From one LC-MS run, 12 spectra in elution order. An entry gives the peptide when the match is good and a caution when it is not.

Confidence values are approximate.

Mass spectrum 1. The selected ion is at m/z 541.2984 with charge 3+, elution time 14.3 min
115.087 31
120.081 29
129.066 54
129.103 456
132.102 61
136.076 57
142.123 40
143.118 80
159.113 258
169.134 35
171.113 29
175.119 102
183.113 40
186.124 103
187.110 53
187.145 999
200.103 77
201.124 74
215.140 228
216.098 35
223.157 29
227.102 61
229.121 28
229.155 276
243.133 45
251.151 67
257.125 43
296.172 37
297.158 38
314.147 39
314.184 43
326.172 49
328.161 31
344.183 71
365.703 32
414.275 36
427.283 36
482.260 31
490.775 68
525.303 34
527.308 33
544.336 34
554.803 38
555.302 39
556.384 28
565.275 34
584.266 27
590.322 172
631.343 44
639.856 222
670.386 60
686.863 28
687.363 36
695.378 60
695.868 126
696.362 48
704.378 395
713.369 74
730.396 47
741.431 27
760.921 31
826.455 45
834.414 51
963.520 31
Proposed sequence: TLEVAQHLGENRVR, almost certain
Protein match: ATP synthase subunit beta (atpD, A0A0K2G7Z8); Protein positions: 48-61; Neutral mass: 1620.873 Da
Fragment matches:
115.087 31 ?
120.081 29 ?
129.066 54 ?
129.103 456 ?
132.102 61 ?
136.076 57 ?
142.123 40 ?
143.118 80 VA-28 internal
159.113 258 ?
169.134 35 ?
171.113 29 VA internal
175.119 102 y1
183.113 40 ?
186.124 103 ?
187.110 53 ?
187.145 999 a2
200.103 77 AQ internal
201.124 74 ?
215.140 228 b2
216.098 35 ?
223.157 29 HL-28 internal
227.102 61 ?
229.121 28 ?
229.155 276 ?
243.133 45 LE internal
251.151 67 HL internal
257.125 43 ?
296.172 37 ?
297.158 38 ?
314.147 39 ?
314.184 43 ?
326.172 49 b3-18
328.161 31 ?
344.183 71 b3
365.703 32 y6(2+)
414.275 36 ?
427.283 36 ?
482.260 31 y8-17(2+)
490.775 68 y8(2+)
525.303 34 ?
527.308 33 y4-17
544.336 34 y4
554.803 38 y9(2+)
555.302 39 y9(2+) isotope
556.384 28 ?
565.275 34 ?
584.266 27 ?
590.322 172 y10(2+)
631.343 44 y11-17(2+)
639.856 222 y11(2+)
670.386 60 ?
686.863 28 ?
687.363 36 ?
695.378 60 y12-18(2+)
695.868 126 y12-17(2+)
696.362 48 ?
704.378 395 y12(2+)
713.369 74 y6-17
730.396 47 y6
741.431 27 ?
760.921 31 y13(2+)
826.455 45 y7-17
834.414 51 ?
963.520 31 y8-17

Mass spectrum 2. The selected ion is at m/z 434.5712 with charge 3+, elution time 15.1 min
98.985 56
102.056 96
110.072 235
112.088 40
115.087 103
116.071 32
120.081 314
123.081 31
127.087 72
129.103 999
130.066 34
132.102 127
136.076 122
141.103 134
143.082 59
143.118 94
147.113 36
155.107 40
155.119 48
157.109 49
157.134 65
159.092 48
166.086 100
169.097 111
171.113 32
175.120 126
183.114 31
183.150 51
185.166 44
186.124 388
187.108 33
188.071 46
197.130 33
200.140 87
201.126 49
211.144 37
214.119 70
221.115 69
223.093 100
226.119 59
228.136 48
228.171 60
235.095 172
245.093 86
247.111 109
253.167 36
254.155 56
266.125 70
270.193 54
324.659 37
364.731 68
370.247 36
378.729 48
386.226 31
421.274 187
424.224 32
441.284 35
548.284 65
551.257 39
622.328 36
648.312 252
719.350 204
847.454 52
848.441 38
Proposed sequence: NVAAVKAPGFGDR, almost certain
Protein match: Chaperonin GroEL (groEL, A0A0K2G9S5); Protein positions: 271-283; Neutral mass: 1300.692 Da
Fragment matches:
98.985 56 ?
102.056 96 ?
110.072 235 ?
112.088 40 immonium R-17
115.087 103 ?
116.071 32 ?
120.081 314 immonium F
123.081 31 ?
127.087 72 ?
129.103 999 ?
130.066 34 ?
132.102 127 ?
136.076 122 ?
141.103 134 ?
143.082 59 ?
143.118 94 ?
147.113 36 ?
155.107 40 ?
155.119 48 ?
157.109 49 y1-18
157.134 65 ?
159.092 48 ?
166.086 100 ?
169.097 111 ?
171.113 32 ?
175.120 126 y1
183.114 31 ?
183.150 51 ?
185.166 44 ?
186.124 388 a2
187.108 33 ?
188.071 46 ?
197.130 33 ?
200.140 87 ?
201.126 49 ?
211.144 37 ?
214.119 70 b2
221.115 69 ?
223.093 100 ?
226.119 59 APG internal
228.136 48 ?
228.171 60 ?
235.095 172 ?
245.093 86 ?
247.111 109 ?
253.167 36 ?
254.155 56 ?
266.125 70 ?
270.193 54 ?
324.659 37 y6(2+)
364.731 68 ?
370.247 36 AAVK internal
378.729 48 ?
386.226 31 ?
421.274 187 ?
424.224 32 y8(2+)
441.284 35 ?
548.284 65 ?
551.257 39 y5
622.328 36 ?
648.312 252 y6
719.350 204 y7
847.454 52 y8
848.441 38 ?

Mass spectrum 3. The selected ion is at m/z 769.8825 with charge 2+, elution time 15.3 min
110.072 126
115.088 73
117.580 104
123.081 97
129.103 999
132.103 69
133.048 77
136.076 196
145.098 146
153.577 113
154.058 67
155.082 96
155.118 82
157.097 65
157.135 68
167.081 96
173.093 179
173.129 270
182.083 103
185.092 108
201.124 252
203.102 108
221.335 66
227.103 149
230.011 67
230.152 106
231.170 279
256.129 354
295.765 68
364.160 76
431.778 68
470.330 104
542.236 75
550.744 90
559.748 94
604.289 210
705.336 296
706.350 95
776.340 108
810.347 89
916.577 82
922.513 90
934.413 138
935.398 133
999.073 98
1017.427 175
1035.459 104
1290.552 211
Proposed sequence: KTSDTAGDGTTTATVL, highly likely
Protein match: Chaperonin GroEL (groEL, A0A0K2G9S5); Protein positions: 79-94; Neutral mass: 1537.750 Da
Fragment matches:
110.072 126 ?
115.088 73 ?
117.580 104 ?
123.081 97 ?
129.103 999 ?
132.103 69 y1
133.048 77 ?
136.076 196 ?
145.098 146 ?
153.577 113 ?
154.058 67 ?
155.082 96 ?
155.118 82 ?
157.097 65 ?
157.135 68 ?
167.081 96 ?
173.093 179 ?
173.129 270 ?
182.083 103 ?
185.092 108 ?
201.124 252 ?
203.102 108 ?
221.335 66 ?
227.103 149 ?
230.011 67 ?
230.152 106 b2
231.170 279 y2
256.129 354 ?
295.765 68 ?
364.160 76 ?
431.778 68 ?
470.330 104 ?
542.236 75 ?
550.744 90 ?
559.748 94 b12-18(2+)
604.289 210 b6
705.336 296 ?
706.350 95 ?
776.340 108 b8
810.347 89 ?
916.577 82 ?
922.513 90 ?
934.413 138 b10
935.398 133 ?
999.073 98 ?
1017.427 175 ?
1035.459 104 b11
1290.552 211 ?

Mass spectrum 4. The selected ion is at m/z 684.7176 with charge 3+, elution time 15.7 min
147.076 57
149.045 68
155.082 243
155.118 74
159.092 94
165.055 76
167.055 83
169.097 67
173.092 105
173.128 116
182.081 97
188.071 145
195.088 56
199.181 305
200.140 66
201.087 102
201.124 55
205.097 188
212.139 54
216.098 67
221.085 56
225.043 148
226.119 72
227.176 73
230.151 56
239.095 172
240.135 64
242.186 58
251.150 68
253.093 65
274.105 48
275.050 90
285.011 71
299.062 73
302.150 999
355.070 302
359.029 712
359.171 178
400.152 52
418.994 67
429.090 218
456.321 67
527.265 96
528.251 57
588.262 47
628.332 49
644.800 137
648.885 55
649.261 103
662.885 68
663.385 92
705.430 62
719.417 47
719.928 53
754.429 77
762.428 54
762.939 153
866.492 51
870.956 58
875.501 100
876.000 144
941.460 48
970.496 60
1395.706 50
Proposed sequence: LIKTKGKTTTDHISPAGPW selected as M+1, highly likely
Protein match: Aconitate hydratase A (acnA, A0A0K2G845); Protein positions: 556-574; Neutral mass: 2051.131 Da (M+1 peak)
Fragment matches:
147.076 57 ?
149.045 68 ?
155.082 243 ?
155.118 74 ?
159.092 94 immonium W
165.055 76 ?
167.055 83 ?
169.097 67 ?
173.092 105 ?
173.128 116 ?
182.081 97 ?
188.071 145 ?
195.088 56 ?
199.181 305 a2
200.140 66 ?
201.087 102 ?
201.124 55 ?
205.097 188 y1
212.139 54 ?
216.098 67 ?
221.085 56 ?
225.043 148 ?
226.119 72 PAG internal
227.176 73 b2
230.151 56 ?
239.095 172 ?
240.135 64 ?
242.186 58 ?
251.150 68 ?
253.093 65 ?
274.105 48 ?
275.050 90 ?
285.011 71 ?
299.062 73 ?
302.150 999 y2
355.070 302 ?
359.029 712 ?
359.171 178 y3
400.152 52 ?
418.994 67 ?
429.090 218 ?
456.321 67 b4
527.265 96 y5
528.251 57 ?
588.262 47 ?
628.332 49 ?
644.800 137 ?
648.885 55 ?
649.261 103 ?
662.885 68 b12(2+)
663.385 92 b12(2+) isotope
705.430 62 ?
719.417 47 b13(2+)
719.928 53 ?
754.429 77 b14-17(2+)
762.428 54 ?
762.939 153 b14(2+)
866.492 51 b17-18(2+)
870.956 58 ?
875.501 100 b17(2+)
876.000 144 b17(2+) isotope
941.460 48 ?
970.496 60 ?
1395.706 50 ?

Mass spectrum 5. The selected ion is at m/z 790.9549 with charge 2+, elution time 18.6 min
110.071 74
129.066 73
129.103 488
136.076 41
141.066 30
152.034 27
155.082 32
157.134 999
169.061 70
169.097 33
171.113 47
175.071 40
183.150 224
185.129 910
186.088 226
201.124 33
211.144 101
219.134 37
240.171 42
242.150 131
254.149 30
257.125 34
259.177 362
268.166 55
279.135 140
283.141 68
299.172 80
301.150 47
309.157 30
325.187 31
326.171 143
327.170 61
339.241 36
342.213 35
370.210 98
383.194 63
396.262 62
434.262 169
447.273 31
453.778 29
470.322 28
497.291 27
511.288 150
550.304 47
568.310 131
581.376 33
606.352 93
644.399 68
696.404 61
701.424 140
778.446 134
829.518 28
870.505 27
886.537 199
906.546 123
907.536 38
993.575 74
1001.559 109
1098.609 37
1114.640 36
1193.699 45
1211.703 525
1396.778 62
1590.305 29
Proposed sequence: AIGQPIDGKGPIKSSL, almost certain
Protein match: ATP synthase subunit alpha (atpA, A0A0K2G725); Protein positions: 110-125; Neutral mass: 1579.895 Da
Fragment matches:
110.071 74 ?
129.066 73 ?
129.103 488 ?
136.076 41 ?
141.066 30 ?
152.034 27 ?
155.082 32 GP internal
157.134 999 a2
169.061 70 ?
169.097 33 ?
171.113 47 IG internal
175.071 40 SS internal
183.150 224 PI-28 internal
185.129 910 b2
186.088 226 GQ internal
201.124 33 y2-18
211.144 101 PI internal
219.134 37 y2
240.171 42 ?
242.150 131 b3
254.149 30 ?
257.125 34 ?
259.177 362 ?
268.166 55 GPI internal
279.135 140 ?
283.141 68 GQP internal
299.172 80 IGQ internal
301.150 47 DGK internal
309.157 30 ?
325.187 31 ?
326.171 143 PID internal
327.170 61 ?
339.241 36 PIK internal
342.213 35 a4
370.210 98 b4
383.194 63 PIDG internal
396.262 62 KGPI internal
434.262 169 y4
447.273 31 ?
453.778 29 ?
470.322 28 ?
497.291 27 ?
511.288 150 PIDGK internal
550.304 47 ?
568.310 131 PIDGKG internal
581.376 33 ?
606.352 93 y12(2+)
644.399 68 y6
696.404 61 ?
701.424 140 y7
778.446 134 ?
829.518 28 y8
870.505 27 ?
886.537 199 y9
906.546 123 ?
907.536 38 ?
993.575 74 ?
1001.559 109 y10
1098.609 37 ?
1114.640 36 y11
1193.699 45 y12-18
1211.703 525 y12
1396.778 62 y14
1590.305 29 ?

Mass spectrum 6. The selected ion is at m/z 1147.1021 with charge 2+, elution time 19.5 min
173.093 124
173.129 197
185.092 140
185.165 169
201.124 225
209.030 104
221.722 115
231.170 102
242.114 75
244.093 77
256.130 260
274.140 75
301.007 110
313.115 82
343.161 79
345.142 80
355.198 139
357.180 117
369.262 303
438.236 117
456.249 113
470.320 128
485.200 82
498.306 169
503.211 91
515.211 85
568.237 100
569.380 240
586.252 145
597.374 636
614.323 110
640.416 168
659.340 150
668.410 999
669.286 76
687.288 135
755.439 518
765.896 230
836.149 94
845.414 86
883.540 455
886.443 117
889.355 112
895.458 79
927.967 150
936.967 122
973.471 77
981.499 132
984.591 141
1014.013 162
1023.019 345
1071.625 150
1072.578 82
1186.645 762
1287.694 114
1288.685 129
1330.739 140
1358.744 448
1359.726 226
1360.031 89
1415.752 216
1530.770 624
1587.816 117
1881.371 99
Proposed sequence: LVREVASKTSDTAGDGTTTATVL, almost certain
Protein match: Chaperonin GroEL (groEL, A0A0K2G9S5); Protein positions: 72-94; Neutral mass: 2292.190 Da
Fragment matches:
173.093 124 TA internal
173.129 197 TV-28 internal
185.092 140 ?
185.165 169 a2
201.124 225 TV internal
209.030 104 ?
221.722 115 ?
231.170 102 y2
242.114 75 ?
244.093 77 AGD internal
256.130 260 TTA-18 internal
274.140 75 TTA internal
301.007 110 ?
313.115 82 ?
343.161 79 ?
345.142 80 DTAG internal
355.198 139 ?
357.180 117 ?
369.262 303 b3
438.236 117 ?
456.249 113 ?
470.320 128 ?
485.200 82 ?
498.306 169 b4
503.211 91 ?
515.211 85 ?
568.237 100 ?
569.380 240 a5
586.252 145 ?
597.374 636 b5
614.323 110 ?
640.416 168 a6
659.340 150 ?
668.410 999 b6
669.286 76 ?
687.288 135 ?
755.439 518 b7
765.896 230 b15(2+)
836.149 94 ?
845.414 86 ?
883.540 455 b8
886.443 117 b18-18(2+)
889.355 112 ?
895.458 79 b18(2+)
927.967 150 ?
936.967 122 b19-18(2+)
973.471 77 ?
981.499 132 b20(2+)
984.591 141 b9
1014.013 162 ?
1023.019 345 b21-18(2+)
1071.625 150 b10
1072.578 82 ?
1186.645 762 b11
1287.694 114 b12
1288.685 129 ?
1330.739 140 a13
1358.744 448 b13
1359.726 226 ?
1360.031 89 ?
1415.752 216 b14
1530.770 624 b15
1587.816 117 b16
1881.371 99 ?

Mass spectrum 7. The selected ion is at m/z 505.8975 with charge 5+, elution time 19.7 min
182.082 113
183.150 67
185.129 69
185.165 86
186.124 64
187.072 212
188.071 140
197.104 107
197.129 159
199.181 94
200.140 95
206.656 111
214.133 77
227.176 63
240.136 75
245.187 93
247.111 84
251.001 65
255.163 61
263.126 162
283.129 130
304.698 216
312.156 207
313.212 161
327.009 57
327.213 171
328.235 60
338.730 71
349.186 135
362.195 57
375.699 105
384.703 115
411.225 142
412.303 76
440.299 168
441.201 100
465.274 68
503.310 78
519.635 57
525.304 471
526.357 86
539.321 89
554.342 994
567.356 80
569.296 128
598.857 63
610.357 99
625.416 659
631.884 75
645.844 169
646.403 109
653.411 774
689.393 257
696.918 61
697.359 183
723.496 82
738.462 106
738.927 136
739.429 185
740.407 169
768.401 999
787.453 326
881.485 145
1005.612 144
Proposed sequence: GRLINVLGEPVDEKGPIKAKKTY, almost certain
Protein match: ATP synthase subunit beta (atpD, A0A0K2G7Z8); Protein positions: 94-116; Neutral mass: 2524.451 Da
Fragment matches:
182.082 113 y1
183.150 67 ?
185.129 69 ?
185.165 86 ?
186.124 64 KG internal
187.072 212 GE internal
188.071 140 ?
197.104 107 b2-17
197.129 159 PV internal
199.181 94 LI-28 internal
200.140 95 KA internal
206.656 111 ?
214.133 77 b2
227.176 63 LI internal
240.136 75 ?
245.187 93 ?
247.111 84 ?
251.001 65 ?
255.163 61 ?
263.126 162 ?
283.129 130 y2
304.698 216 ?
312.156 207 PVD internal
313.212 161 ?
327.009 57 ?
327.213 171 b3
328.235 60 KAK internal
338.730 71 ?
349.186 135 ?
362.195 57 ?
375.699 105 ?
384.703 115 ?
411.225 142 y3
412.303 76 a4
440.299 168 b4
441.201 100 EPVD internal
465.274 68 ?
503.310 78 y9(2+)
519.635 57 ?
525.304 471 ?
526.357 86 ?
539.321 89 y4
554.342 994 b5
567.356 80 y10(2+)
569.296 128 PVDEK internal
598.857 63 ?
610.357 99 y5
625.416 659 a6
631.884 75 y11(2+)
645.844 169 ?
646.403 109 ?
653.411 774 b6
689.393 257 y12(2+)
696.918 61 ?
697.359 183 ?
723.496 82 ?
738.462 106 ?
738.927 136 y13(2+)
739.429 185 y13(2+) isotope
740.407 169 ?
768.401 999 ?
787.453 326 y14(2+)
881.485 145 ?
1005.612 144 y9

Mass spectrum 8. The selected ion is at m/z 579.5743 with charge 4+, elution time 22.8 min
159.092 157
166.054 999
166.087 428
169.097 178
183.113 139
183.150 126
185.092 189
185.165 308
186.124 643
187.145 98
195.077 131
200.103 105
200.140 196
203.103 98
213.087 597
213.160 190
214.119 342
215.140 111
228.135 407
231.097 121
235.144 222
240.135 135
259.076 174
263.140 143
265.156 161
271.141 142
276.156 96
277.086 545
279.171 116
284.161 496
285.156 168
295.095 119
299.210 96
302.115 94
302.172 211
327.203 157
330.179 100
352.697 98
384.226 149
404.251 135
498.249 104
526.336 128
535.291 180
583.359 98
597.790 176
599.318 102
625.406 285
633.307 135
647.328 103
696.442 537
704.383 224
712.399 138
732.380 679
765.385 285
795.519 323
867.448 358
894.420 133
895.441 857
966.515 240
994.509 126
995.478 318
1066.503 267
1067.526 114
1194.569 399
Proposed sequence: AKIVGGVAVINVGAATETEMKEK, almost certain
Protein match: Chaperonin GroEL (groEL, A0A0K2G9S5); Protein positions: 369-391; Neutral mass: 2314.268 Da
Fragment matches:
159.092 157 ?
166.054 999 ?
166.087 428 ?
169.097 178 ?
183.113 139 b2-17
183.150 126 ?
185.092 189 ?
185.165 308 ?
186.124 643 ?
187.145 98 ?
195.077 131 ?
200.103 105 GAA internal
200.140 196 b2
203.103 98 ?
213.087 597 ?
213.160 190 ?
214.119 342 VGG internal
215.140 111 ?
228.135 407 GVA internal
231.097 121 ?
235.144 222 ?
240.135 135 ?
259.076 174 ?
263.140 143 ?
265.156 161 ?
271.141 142 NVG internal
276.156 96 y2
277.086 545 ?
279.171 116 ?
284.161 496 ?
285.156 168 GGVA internal
295.095 119 ?
299.210 96 ?
302.115 94 ?
302.172 211 ?
327.203 157 VIN internal
330.179 100 ?
352.697 98 ?
384.226 149 INVG internal
404.251 135 y3
498.249 104 y8(2+)
526.336 128 b6
535.291 180 y4
583.359 98 ?
597.790 176 y11(2+)
599.318 102 ?
625.406 285 b7
633.307 135 ?
647.328 103 y12(2+)
696.442 537 b8
704.383 224 ?
712.399 138 ?
732.380 679 ?
765.385 285 y6
795.519 323 b9
867.448 358 ?
894.420 133 y7
895.441 857 ?
966.515 240 ?
994.509 126 ?
995.478 318 y8
1066.503 267 y9
1067.526 114 ?
1194.569 399 y11

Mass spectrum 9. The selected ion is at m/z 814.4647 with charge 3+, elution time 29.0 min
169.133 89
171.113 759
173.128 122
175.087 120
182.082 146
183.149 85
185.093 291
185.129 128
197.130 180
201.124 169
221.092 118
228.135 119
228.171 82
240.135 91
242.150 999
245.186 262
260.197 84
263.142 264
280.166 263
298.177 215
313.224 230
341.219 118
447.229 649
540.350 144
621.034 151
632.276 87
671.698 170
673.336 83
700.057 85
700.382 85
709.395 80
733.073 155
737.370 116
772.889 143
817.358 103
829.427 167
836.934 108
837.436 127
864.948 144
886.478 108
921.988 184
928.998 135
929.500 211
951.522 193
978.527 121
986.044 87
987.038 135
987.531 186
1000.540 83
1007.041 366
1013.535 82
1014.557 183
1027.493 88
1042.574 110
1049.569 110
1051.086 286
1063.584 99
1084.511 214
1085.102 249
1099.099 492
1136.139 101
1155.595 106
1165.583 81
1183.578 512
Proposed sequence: VAAVKAPGFGDRRKAMLEDIAIL, highly likely
Protein match: Chaperonin GroEL (groEL, A0A0K2G9S5); Protein positions: 272-294; Neutral mass: 2440.372 Da
Fragment matches:
169.133 89 ?
171.113 759 b2
173.128 122 ?
175.087 120 ?
182.082 146 ?
183.149 85 ?
185.093 291 ?
185.129 128 ?
197.130 180 ?
201.124 169 ?
221.092 118 ?
228.135 119 ?
228.171 82 ?
240.135 91 ?
242.150 999 b3
245.186 262 y2
260.197 84 ?
263.142 264 ?
280.166 263 ?
298.177 215 ?
313.224 230 a4
341.219 118 b4
447.229 649 ?
540.350 144 b6
621.034 151 ?
632.276 87 ?
671.698 170 ?
673.336 83 ?
700.057 85 ?
700.382 85 ?
709.395 80 ?
733.073 155 ?
737.370 116 ?
772.889 143 ?
817.358 103 ?
829.427 167 ?
836.934 108 ?
837.436 127 ?
864.948 144 ?
886.478 108 ?
921.988 184 ?
928.998 135 ?
929.500 211 ?
951.522 193 y17(2+)
978.527 121 y18-17(2+)
986.044 87 ?
987.038 135 y18(2+)
987.531 186 y18(2+) isotope
1000.540 83 ?
1007.041 366 b19(2+)
1013.535 82 b11
1014.557 183 ?
1027.493 88 ?
1042.574 110 y19-17(2+)
1049.569 110 ?
1051.086 286 y19(2+)
1063.584 99 b20(2+)
1084.511 214 ?
1085.102 249 ?
1099.099 492 b21(2+)
1136.139 101 y21(2+)
1155.595 106 ?
1165.583 81 ?
1183.578 512 ?

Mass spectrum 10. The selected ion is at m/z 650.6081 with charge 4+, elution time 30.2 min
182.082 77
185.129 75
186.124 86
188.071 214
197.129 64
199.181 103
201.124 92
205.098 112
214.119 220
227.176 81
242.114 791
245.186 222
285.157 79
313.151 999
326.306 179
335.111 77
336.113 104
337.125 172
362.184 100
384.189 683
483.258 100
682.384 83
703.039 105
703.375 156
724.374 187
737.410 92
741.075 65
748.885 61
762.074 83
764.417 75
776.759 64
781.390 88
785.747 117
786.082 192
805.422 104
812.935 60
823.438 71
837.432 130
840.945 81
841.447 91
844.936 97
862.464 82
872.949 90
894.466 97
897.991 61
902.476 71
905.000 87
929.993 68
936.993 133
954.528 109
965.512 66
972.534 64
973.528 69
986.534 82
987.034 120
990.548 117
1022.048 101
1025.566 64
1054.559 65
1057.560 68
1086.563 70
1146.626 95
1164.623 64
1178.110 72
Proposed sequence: (fo)-NVAAVKAPGFGDRRKAM(ox)LEDIAIL, about even
Neutral mass: 2598.403 Da
Fragment matches:
182.082 77 ?
185.129 75 IA internal
186.124 86 ?
188.071 214 ?
197.129 64 ?
199.181 103 ?
201.124 92 ?
205.098 112 GF internal
214.119 220 a2
227.176 81 y2-18
242.114 791 b2
245.186 222 y2
285.157 79 a3
313.151 999 b3
326.306 179 ?
335.111 77 ?
336.113 104 ?
337.125 172 ?
362.184 100 ?
384.189 683 b4
483.258 100 b5
682.384 83 b7
703.039 105 ?
703.375 156 ?
724.374 187 b20(3+)
737.410 92 ?
741.075 65 ?
748.885 61 ?
762.074 83 b21(3+)
764.417 75 ?
776.759 64 ?
781.390 88 ?
785.747 117 b22(3+)
786.082 192 b22(3+) isotope
805.422 104 ?
812.935 60 ?
823.438 71 b23(3+)
837.432 130 ?
840.945 81 ?
841.447 91 ?
844.936 97 ?
862.464 82 ?
872.949 90 ?
894.466 97 ?
897.991 61 ?
902.476 71 y16-17(2+)
905.000 87 ?
929.993 68 ?
936.993 133 ?
954.528 109 ?
965.512 66 ?
972.534 64 ?
973.528 69 ?
986.534 82 ?
987.034 120 ?
990.548 117 ?
1022.048 101 ?
1025.566 64 ?
1054.559 65 ?
1057.560 68 ?
1086.563 70 ?
1146.626 95 ?
1164.623 64 ?
1178.110 72 b22(2+)

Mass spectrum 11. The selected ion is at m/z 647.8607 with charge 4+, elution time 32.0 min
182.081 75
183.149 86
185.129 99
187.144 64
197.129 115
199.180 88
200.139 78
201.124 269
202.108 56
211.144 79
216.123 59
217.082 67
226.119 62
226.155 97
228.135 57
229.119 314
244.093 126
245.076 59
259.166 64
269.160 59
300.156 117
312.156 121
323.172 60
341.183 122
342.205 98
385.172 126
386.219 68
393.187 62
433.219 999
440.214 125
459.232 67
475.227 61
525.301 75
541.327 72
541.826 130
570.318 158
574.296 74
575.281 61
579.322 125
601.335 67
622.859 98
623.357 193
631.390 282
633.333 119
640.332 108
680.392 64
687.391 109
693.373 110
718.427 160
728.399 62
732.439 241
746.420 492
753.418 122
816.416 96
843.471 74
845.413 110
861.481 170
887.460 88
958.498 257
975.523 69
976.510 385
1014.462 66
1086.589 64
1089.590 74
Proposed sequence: ITDRFLPDKAIDLIDETGSRAKL selected as M+1, almost certain
Protein match: Negative regulator of genetic competence ClpC/MecB (clpC, A0A0K2GD33); Protein positions: 379-401; Neutral mass: 2587.414 Da (M+1 peak)
Fragment matches:
182.081 75 ?
183.149 86 ?
185.129 99 ?
187.144 64 a2
197.129 115 b2-18
199.180 88 ?
200.139 78 ?
201.124 269 ?
202.108 56 ?
211.144 79 ?
216.123 59 ?
217.082 67 ?
226.119 62 ?
226.155 97 ?
228.135 57 ?
229.119 314 ?
244.093 126 ?
245.076 59 ?
259.166 64 ?
269.160 59 ?
300.156 117 AID internal
312.156 121 b3-18
323.172 60 ?
341.183 122 PDK internal
342.205 98 IDL internal
385.172 126 ?
386.219 68 ?
393.187 62 ?
433.219 999 ?
440.214 125 ?
459.232 67 ?
475.227 61 ?
525.301 75 PDKAI internal
541.327 72 ?
541.826 130 ?
570.318 158 b10-18(2+)
574.296 74 ?
575.281 61 ?
579.322 125 b10(2+)
601.335 67 ?
622.859 98 ?
623.357 193 ?
631.390 282 y6
633.333 119 b5
640.332 108 PDKAID internal
680.392 64 ?
687.391 109 ?
693.373 110 b12(2+)
718.427 160 a6
728.399 62 b6-18
732.439 241 y7
746.420 492 b6
753.418 122 y20(3+)
816.416 96 ?
843.471 74 b7
845.413 110 ?
861.481 170 y8
887.460 88 ?
958.498 257 b8
975.523 69 ?
976.510 385 y9
1014.462 66 ?
1086.589 64 b9
1089.590 74 y10

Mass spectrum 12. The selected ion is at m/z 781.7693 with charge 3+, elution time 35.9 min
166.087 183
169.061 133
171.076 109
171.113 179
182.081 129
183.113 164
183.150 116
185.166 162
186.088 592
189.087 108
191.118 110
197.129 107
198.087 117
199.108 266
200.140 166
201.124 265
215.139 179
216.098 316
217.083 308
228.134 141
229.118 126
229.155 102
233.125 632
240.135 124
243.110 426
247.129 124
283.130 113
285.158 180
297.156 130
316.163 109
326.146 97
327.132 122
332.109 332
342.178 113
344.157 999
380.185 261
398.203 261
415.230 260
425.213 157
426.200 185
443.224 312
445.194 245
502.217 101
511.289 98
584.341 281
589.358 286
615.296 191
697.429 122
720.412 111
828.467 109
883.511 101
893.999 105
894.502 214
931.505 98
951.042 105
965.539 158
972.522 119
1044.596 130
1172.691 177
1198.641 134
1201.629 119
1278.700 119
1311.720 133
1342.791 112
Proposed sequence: TGGQVISEDLGIKLENVKLTDL selected as M+1, highly likely
Protein match: Chaperonin GroEL (groEL, A0A0K2G9S5); Protein positions: 295-316; Neutral mass: 2342.286 Da (M+1 peak)
Fragment matches:
166.087 183 ?
169.061 133 ?
171.076 109 ?
171.113 179 ?
182.081 129 ?
183.113 164 ?
183.150 116 ?
185.166 162 ?
186.088 592 ?
189.087 108 ?
191.118 110 ?
197.129 107 ?
198.087 117 b3-18
199.108 266 ?
200.140 166 ?
201.124 265 ?
215.139 179 ?
216.098 316 b3
217.083 308 ?
228.134 141 ?
229.118 126 y2-18
229.155 102 ?
233.125 632 ?
240.135 124 ?
243.110 426 GGQ internal
247.129 124 y2
283.130 113 ?
285.158 180 GQV internal
297.156 130 ?
316.163 109 a4
326.146 97 b4-18
327.132 122 b4-17
332.109 332 SED internal
342.178 113 GGQV internal
344.157 999 b4
380.185 261 ?
398.203 261 ?
415.230 260 a5
425.213 157 b5-18
426.200 185 b5-17
443.224 312 b5
445.194 245 ISED internal
502.217 101 ?
511.289 98 ?
584.341 281 ?
589.358 286 y5
615.296 191 ?
697.429 122 ?
720.412 111 ?
828.467 109 ?
883.511 101 ?
893.999 105 y16(2+)
894.502 214 y16(2+) isotope
931.505 98 y8
951.042 105 ?
965.539 158 ?
972.522 119 ?
1044.596 130 y9
1172.691 177 y10
1198.641 134 ?
1201.629 119 ?
1278.700 119 ?
1311.720 133 ?
1342.791 112 y12

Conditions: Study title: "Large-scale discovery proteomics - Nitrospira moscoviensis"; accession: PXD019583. The sample material stems from Nitrospira moscoviensis. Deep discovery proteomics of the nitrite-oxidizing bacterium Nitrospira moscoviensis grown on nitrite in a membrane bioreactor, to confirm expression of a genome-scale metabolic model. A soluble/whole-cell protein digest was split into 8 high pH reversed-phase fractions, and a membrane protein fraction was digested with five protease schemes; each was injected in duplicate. Sample conditions: strain: M-1; genome: NZ_CP011801.1; material: cells; medium: NOB mineral salts medium with nitrite; setting: membrane bioreactor, steady state; extract: membrane protein fraction (DDM solubilised). The digesting enzyme was chymotrypsin. Instrument | Q Exactive.